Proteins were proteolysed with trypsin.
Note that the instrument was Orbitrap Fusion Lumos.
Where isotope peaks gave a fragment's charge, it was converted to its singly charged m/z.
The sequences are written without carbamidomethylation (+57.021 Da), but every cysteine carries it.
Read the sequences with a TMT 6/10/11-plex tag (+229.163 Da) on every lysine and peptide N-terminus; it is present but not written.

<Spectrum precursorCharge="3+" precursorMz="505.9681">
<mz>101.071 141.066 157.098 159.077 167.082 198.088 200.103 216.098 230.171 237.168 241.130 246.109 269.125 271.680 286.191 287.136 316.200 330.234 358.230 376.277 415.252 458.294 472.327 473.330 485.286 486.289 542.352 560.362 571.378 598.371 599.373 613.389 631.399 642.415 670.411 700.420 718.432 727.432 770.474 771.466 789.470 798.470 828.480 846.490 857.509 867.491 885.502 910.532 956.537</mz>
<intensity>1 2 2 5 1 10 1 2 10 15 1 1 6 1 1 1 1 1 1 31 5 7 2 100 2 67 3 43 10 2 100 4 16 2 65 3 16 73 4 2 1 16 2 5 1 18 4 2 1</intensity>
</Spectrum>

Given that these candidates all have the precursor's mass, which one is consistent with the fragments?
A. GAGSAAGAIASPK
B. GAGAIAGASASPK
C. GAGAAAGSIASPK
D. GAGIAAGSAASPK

Chosen: B (GAGAIAGASASPK).

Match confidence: almost certain
Peak annotations:
m/z 141.066: internal-AS-18
m/z 159.077: internal-AS
m/z 198.088: internal-GAS-18
m/z 200.103: internal-AGA
m/z 216.098: internal-GAS
m/z 230.171: cleaved tag
m/z 237.168: y_2^2
m/z 246.109: internal-SAS
m/z 271.680: y_3-18^2
m/z 287.136: internal-AGAS
m/z 316.200: y_4^2
m/z 330.234: a_2
m/z 358.230: b_2
m/z 376.277: y_1
m/z 415.252: b_3
m/z 458.294: a_4
m/z 473.330: y_2
m/z 486.289: b_4
m/z 542.352: y_3-18
m/z 560.362: y_3
m/z 571.378: a_5
m/z 599.373: b_5
m/z 613.389: y_4-18
m/z 631.399: y_4
m/z 642.415: a_6
m/z 670.411: b_6
m/z 700.420: y_5-18
m/z 718.432: y_5
m/z 727.432: b_7
m/z 770.474: a_8
m/z 789.470: y_6
m/z 798.470: b_8
m/z 828.480: y_7-18
m/z 846.490: y_7
m/z 857.509: a_9
m/z 867.491: b_9-18
m/z 885.502: b_9
m/z 956.537: b_10